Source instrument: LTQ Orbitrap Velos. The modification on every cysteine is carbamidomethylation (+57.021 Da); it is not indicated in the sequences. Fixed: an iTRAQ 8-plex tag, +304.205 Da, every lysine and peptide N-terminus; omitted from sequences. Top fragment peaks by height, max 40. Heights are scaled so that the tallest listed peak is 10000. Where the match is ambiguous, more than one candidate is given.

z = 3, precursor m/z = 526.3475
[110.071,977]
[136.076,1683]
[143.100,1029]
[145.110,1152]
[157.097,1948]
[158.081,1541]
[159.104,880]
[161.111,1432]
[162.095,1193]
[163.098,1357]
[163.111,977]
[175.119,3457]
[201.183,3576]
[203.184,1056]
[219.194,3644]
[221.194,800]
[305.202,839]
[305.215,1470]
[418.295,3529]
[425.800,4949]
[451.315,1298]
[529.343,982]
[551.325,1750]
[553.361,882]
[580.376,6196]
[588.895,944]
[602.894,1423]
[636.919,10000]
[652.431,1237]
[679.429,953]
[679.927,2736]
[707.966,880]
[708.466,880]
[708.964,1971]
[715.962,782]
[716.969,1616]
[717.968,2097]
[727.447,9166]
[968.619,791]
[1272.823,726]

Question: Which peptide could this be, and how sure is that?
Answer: IKPTGVVVR
Assignment confidence: firm
Alternative assignments: none found

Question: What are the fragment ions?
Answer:
| m/z | ion |
|---|---|
| 727.447 | y7 |
| 580.376 | y8++ |
| 425.800 | b2++ |
| 418.295 | b1 |
| 175.119 | y1 |
| 305.215 | whole tag |
| 602.894 | b6++ |
| 652.431 | b7++ |
| 529.343 | y5 |
| 553.361 | b5++ |